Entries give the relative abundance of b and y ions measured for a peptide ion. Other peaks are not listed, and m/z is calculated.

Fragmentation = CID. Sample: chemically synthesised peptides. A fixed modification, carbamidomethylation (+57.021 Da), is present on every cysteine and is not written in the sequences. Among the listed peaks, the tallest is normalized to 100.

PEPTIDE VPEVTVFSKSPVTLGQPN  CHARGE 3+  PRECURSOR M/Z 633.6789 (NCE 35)
230.114;32.8 [y(2)]
326.171;1.6 [b(3)]
415.194;6.2 [y(4)]
494.279;1.6 [b(9)²⁺]
526.287;3.1 [b(5)]
528.278;6.2 [y(5)]
537.795;3.1 [b(10)²⁺]
586.322;4.7 [b(11)²⁺]
625.356;3.1 [b(6)]
686.380;9.4 [b(13)²⁺]
687.375;3.1 [y(13)²⁺]
728.394;3.1 [y(7)]
737.899;4.7 [y(14)²⁺]
742.922;37.5 [b(14)²⁺]
771.432;7.8 [b(15)²⁺]
772.424;10.9 [b(7)]
787.433;1.6 [y(15)²⁺]
825.446;3.1 [y(8)]
835.462;100.0 [b(16)²⁺]
859.456;1.6 [b(8)]
883.988;10.9 [b(17)²⁺]
900.481;3.1 [y(17)²⁺]
912.479;1.6 [y(9)]

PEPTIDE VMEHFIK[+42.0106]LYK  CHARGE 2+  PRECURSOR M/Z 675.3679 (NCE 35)
231.116;5.0 [b(2)]
310.176;19.0 [y(2)]
360.159;4.0 [b(3)]
423.260;16.0 [y(3)]
464.241;7.0 [b(7)²⁺]
495.792;79.0 [y(7)²⁺]
497.218;18.0 [b(4)]
520.784;3.0 [b(8)²⁺]
560.313;46.0 [y(8)²⁺]
593.366;41.0 [y(4)]
602.315;2.0 [b(9)²⁺]
625.834;66.0 [y(9)²⁺]
644.286;30.0 [b(5)]
706.450;57.0 [y(5)]
757.370;21.0 [b(6)]
853.518;100.0 [y(6)]
927.476;30.0 [b(7)]
990.577;62.0 [y(7)]
1040.560;44.0 [b(8)]
1119.620;48.0 [y(8)]
1203.623;29.0 [b(9)]
1250.660;3.0 [y(9)]

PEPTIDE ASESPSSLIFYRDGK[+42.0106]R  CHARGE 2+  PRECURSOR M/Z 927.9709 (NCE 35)
375.151;1.0 [b(4)]
402.246;44.0 [y(3)]
472.204;1.0 [b(5)]
517.273;6.0 [y(4)]
548.799;1.0 [y(8)²⁺]
605.341;3.0 [y(9)²⁺]
646.268;1.0 [b(7)]
648.857;3.0 [y(10)²⁺]
673.374;1.0 [y(5)]
740.899;14.0 [y(12)²⁺]
759.352;2.0 [b(8)]
784.415;100.0 [y(13)²⁺]
836.437;3.0 [y(6)]
840.915;2.0 [b(15)²⁺]
848.936;6.0 [y(14)²⁺]
872.436;3.0 [b(9)]
892.452;5.0 [y(15)²⁺]
983.506;3.0 [y(7)]
1019.504;1.0 [b(10)]
1096.590;1.0 [y(8)]
1182.568;1.0 [b(11)]
1209.674;1.0 [y(9)]
1338.669;4.0 [b(12)]
1453.696;55.0 [b(13)]
1680.823;7.0 [b(15)]

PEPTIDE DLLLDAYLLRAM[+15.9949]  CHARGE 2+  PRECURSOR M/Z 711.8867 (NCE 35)
229.118;5.0 [b(2)]
237.090;21.0 [y(2)]
342.202;14.0 [b(3)]
393.191;95.0 [y(3)]
427.234;2.0 [y(7)²⁺]
455.286;13.0 [b(4)]
484.747;8.0 [y(8)²⁺]
506.276;47.0 [y(4)]
541.289;5.0 [y(9)²⁺]
570.313;10.0 [b(5)]
593.845;8.0 [b(10)²⁺]
597.831;13.0 [y(10)²⁺]
619.360;29.0 [y(5)]
629.364;8.0 [b(11)²⁺]
641.350;32.0 [b(6)]
654.373;12.0 [y(11)²⁺]
782.423;22.0 [y(6)]
804.414;23.0 [b(7)]
853.460;14.0 [y(7)]
917.498;46.0 [b(8)]
968.487;28.0 [y(8)]
1030.582;100.0 [b(9)]
1081.571;12.0 [y(9)]
1186.683;78.0 [b(10)]
1194.655;2.0 [y(10)]
1257.720;23.0 [b(11)]

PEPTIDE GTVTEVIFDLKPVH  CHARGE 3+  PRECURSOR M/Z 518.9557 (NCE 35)
159.076;2.0 [b(2)]
240.650;1.0 [y(4)²⁺]
297.192;4.0 [y(5)²⁺]
352.198;1.0 [y(3)]
354.706;4.0 [y(6)²⁺]
359.193;4.0 [b(4)]
428.240;10.0 [y(7)²⁺]
480.293;2.0 [y(4)]
484.782;7.0 [y(8)²⁺]
488.235;4.0 [b(5)]
534.316;12.0 [y(9)²⁺]
587.304;2.0 [b(6)]
598.837;17.0 [y(10)²⁺]
649.361;100.0 [y(11)²⁺]
650.861;13.0 [b(12)²⁺]
698.895;78.0 [y(12)²⁺]
700.388;14.0 [b(7)]

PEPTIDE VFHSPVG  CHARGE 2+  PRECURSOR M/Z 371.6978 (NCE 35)
175.108;2.0 [y(2)]
272.160;1.0 [y(3)]
284.648;5.0 [b(5)²⁺]
334.182;100.0 [b(6)²⁺]
359.193;2.0 [y(4)]
384.203;1.0 [b(3)]
471.235;2.0 [b(4)]
496.251;1.0 [y(5)]
568.288;26.0 [b(5)]
643.320;1.0 [y(6)]
667.356;10.0 [b(6)]

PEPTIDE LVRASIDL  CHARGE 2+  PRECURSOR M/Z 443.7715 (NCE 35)
132.102;9.0 [y(1)]
213.160;10.0 [b(2)]
247.129;62.0 [y(2)]
320.711;2.0 [b(6)²⁺]
360.213;7.0 [y(3)]
369.261;17.0 [b(3)]
378.224;92.0 [b(7)²⁺]
387.229;3.0 [y(7)²⁺]
518.282;6.0 [y(5)]
527.330;16.0 [b(5)]
640.414;100.0 [b(6)]
674.383;25.0 [y(6)]
755.441;73.0 [b(7)]
773.452;3.0 [y(7)]

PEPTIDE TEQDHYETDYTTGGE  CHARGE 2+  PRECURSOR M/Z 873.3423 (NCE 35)
262.103;5.0 [y(3)]
363.151;25.0 [y(4)]
464.199;38.0 [y(5)]
474.183;1.0 [b(4)]
560.215;1.0 [b(9)²⁺]
611.242;5.0 [b(5)]
627.262;26.0 [y(6)]
641.747;6.0 [b(10)²⁺]
692.270;6.0 [b(11)²⁺]
694.268;2.0 [y(12)²⁺]
742.289;21.0 [y(7)]
758.297;8.0 [y(13)²⁺]
771.305;32.0 [b(13)²⁺]
774.305;11.0 [b(6)]
799.816;33.0 [b(14)²⁺]
843.337;23.0 [y(8)]
903.348;37.0 [b(7)]
972.379;5.0 [y(9)]
1004.396;25.0 [b(8)]
1119.422;56.0 [b(9)]
1135.443;5.0 [y(10)]
1272.501;3.0 [y(11)]
1282.486;100.0 [b(10)]
1383.534;49.0 [b(11)]
1387.528;2.0 [y(12)]
1484.581;19.0 [b(12)]
1515.587;1.0 [y(13)]
1541.603;3.0 [b(13)]

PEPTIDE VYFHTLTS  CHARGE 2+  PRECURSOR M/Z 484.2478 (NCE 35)
207.098;40.0 [y(2)]
263.139;33.0 [b(2)]
320.182;2.0 [y(3)]
324.661;2.0 [b(5)²⁺]
353.182;3.0 [y(6)²⁺]
381.203;7.0 [b(6)²⁺]
410.207;99.0 [b(3)]
421.229;5.0 [y(4)]
431.727;100.0 [b(7)²⁺]
434.714;3.0 [y(7)²⁺]
547.266;7.0 [b(4)]
558.288;8.0 [y(5)]
648.314;6.0 [b(5)]
705.357;97.0 [y(6)]
761.398;77.0 [b(6)]
862.446;64.0 [b(7)]
868.420;12.0 [y(7)]